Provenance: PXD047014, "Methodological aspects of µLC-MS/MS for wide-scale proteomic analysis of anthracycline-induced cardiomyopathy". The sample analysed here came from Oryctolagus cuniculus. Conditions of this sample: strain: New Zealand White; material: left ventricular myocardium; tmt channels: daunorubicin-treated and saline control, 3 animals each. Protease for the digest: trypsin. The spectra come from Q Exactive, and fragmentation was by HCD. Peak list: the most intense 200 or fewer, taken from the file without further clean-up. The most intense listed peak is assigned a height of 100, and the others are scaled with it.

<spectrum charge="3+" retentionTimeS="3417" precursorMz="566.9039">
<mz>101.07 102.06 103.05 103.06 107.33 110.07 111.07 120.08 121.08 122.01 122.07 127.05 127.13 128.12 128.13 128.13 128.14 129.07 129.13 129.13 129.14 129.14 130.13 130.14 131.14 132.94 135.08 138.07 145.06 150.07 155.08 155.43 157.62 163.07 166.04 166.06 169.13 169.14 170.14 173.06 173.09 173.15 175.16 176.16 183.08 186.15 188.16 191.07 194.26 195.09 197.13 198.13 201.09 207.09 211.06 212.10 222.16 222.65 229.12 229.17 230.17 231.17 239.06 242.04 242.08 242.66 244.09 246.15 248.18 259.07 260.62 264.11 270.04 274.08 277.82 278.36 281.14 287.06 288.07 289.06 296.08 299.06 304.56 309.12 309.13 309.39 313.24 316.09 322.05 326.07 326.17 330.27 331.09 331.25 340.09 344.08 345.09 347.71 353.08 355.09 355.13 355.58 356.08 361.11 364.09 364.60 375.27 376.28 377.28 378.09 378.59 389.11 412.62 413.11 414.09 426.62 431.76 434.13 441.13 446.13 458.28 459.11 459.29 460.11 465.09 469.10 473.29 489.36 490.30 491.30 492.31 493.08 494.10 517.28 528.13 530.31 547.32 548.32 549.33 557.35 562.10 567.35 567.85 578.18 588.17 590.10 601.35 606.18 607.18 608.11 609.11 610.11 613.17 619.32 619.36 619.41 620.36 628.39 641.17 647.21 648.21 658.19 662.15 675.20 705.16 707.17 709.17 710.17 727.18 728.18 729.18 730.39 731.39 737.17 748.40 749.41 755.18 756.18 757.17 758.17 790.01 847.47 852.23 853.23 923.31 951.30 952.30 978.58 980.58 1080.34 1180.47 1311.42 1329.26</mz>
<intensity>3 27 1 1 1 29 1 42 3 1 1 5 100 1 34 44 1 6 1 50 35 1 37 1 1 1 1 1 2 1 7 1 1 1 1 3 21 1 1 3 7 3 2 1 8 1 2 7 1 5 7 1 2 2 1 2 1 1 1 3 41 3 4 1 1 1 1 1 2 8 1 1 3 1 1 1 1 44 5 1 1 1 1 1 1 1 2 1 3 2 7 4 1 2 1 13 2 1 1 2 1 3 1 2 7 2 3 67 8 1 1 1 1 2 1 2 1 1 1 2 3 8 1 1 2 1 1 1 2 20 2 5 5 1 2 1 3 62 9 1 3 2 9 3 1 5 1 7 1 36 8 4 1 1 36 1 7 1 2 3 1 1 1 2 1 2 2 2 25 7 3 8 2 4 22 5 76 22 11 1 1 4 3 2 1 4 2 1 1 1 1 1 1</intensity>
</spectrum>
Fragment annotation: 376.28 y1 +K[+229.1629] | 491.30 y2 +D | 246.15 y2²⁺ | 548.32 y3 +G | 619.36 y4 +A | 748.40 y5 +E | 847.47 y6 +V | 287.06 b2 +C[+45.9877]H | 344.08 b3 +G | 493.08 b4 +C[+45.9877] | 608.11 b5 +D | 304.56 b5²⁺ | 755.18 b6 +F | 378.09 b6²⁺ | 852.23 b7 +P | 426.62 b7²⁺ | 951.30 b8 +V | 1080.34 b9 +E | 473.29 y2-H2O | 530.31 y3-H2O | 601.35 y4-H2O | 730.39 y5-H2O | 326.07 b3-H2O | 590.10 b5-H2O | 737.17 b6-H2O | 122.01 a1 | 259.07 a2 | 316.09 a3 | 465.09 a4 | 727.18 a6 | 923.31 a8 | 101.07 int. AG-CO | 129.07 int. AG | 145.06 int. GD-CO | 169.13 int. PV-CO | 173.06 int. GD | 173.09 int. EA-CO | 183.08 int. EA-H2O | 195.09 int. HG | 197.13 int. PV | 201.09 int. EA | 229.12 int. VE | 244.09 int. AGD | 322.05 int. GC[+45.9877]D | 326.17 int. PVE | 459.11 int. HGC[+45.9877]D | 102.06 immonium E | 110.07 immonium H | 120.08 immonium F | 230.17 intact tag | 127.13 reporter ion | 128.12 reporter ion | 128.13 reporter ion | 128.13 reporter ion | 128.14 reporter ion | 129.13 reporter ion | 129.13 reporter ion | 129.14 reporter ion | 129.14 reporter ion | 130.13 reporter ion | 130.14 reporter ion | 131.14 reporter ion | 103.06 immonium E iso1 | 111.07 immonium H iso1 | 121.08 immonium F iso1 | 170.14 int. PV-CO iso1 | 198.13 int. PV iso1 | 231.17 intact tag iso1 | 288.07 b2 iso1 | 345.09 b3 iso1 | 377.28 y1 iso1 | 378.59 b6²⁺ iso1 | 460.11 int. HGC[+45.9877]D iso1 | 492.31 y2 iso1 | 549.33 y3 iso1 | 609.11 b5 iso1 | 620.36 y4 iso1 | 728.18 a6 iso1 | 729.18 a6 iso2 | 731.39 y5-H2O iso1 | 749.41 y5 iso1 | 756.18 b6 iso1 | 853.23 b7 iso1 | 952.30 b8 iso1
Candidate sequences:
- C[+45.9877]HGC[+45.9877]DFPVEAGDK[+229.1629]	0.99
Modified residues: methylthio (MMTS) blocking on C1, methylthio (MMTS) blocking on C4 and a TMT 6/10/11-plex tag on K13; Precursor error: +1.5 ppm; Intensity explained: 84%; Cleavages seen: 11 of 12; From protein: LIM domain binding 3 (LDB3, A0A5F9D453); Protein's organism: Oryctolagus cuniculus; Order taken from the database: C1-H2